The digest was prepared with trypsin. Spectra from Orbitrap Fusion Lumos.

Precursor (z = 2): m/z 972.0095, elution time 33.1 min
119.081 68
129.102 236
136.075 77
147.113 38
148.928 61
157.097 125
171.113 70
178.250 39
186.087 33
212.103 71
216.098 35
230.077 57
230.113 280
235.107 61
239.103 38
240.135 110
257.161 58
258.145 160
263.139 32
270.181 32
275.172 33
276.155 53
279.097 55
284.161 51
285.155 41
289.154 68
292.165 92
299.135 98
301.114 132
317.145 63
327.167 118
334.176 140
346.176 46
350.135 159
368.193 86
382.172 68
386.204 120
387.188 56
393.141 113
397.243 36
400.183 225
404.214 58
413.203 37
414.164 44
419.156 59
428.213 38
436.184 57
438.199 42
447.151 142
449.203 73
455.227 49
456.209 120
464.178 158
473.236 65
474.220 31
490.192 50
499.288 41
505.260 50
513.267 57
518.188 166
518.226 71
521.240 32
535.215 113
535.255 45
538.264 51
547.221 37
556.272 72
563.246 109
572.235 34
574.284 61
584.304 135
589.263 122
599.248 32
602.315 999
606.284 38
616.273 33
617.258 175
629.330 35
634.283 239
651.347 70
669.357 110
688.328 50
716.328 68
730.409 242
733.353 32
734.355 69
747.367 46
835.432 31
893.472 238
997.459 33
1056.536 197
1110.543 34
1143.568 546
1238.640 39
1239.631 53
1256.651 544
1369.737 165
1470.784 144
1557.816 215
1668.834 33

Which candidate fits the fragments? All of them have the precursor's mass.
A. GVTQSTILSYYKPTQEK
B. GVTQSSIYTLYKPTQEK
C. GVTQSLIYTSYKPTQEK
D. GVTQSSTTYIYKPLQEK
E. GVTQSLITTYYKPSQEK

Which one? A, GVTQSTILSYYKPTQEK. b and y ions matched in the spectrum: 18 for A, 13 for B, 13 for C, 9 for D and 10 for E.

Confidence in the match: 0.99
Interpreted peaks: 129.10 a2+, 136.08 Imm-Y, 147.11 y1+, 157.10 b2+, 212.10 int. TQ-H2O, 216.10 int. QS, 230.11 int. TQ, 240.14 b3-H2O+, 258.15 b3+, 276.16 y2+, 292.17 int. YK, 299.14 int. TQS-H2O, 317.15 int. TQS, 327.17 int. PTQ, 368.19 b4-H2O+, 386.20 b4+, 387.19 y3-NH3+, 404.21 y3+, 414.16 int. SYY, 455.23 b5-H2O+, 456.21 b5-NH3+, 473.24 b5+, 505.26 y4+, 556.27 b6-H2O+, 574.28 b6+, 584.30 y5-H2O+, 602.32 y5+, 669.36 b7-H2O+, 730.41 y6+, 893.47 y7+, 1056.54 y8+, 1143.57 y9+, 1238.64 y10-H2O+, 1239.63 y10-NH3+, 1256.65 y10+, 1369.74 y11+, 1470.78 y12+, 1557.82 y13+, 1668.83 y14-NH3+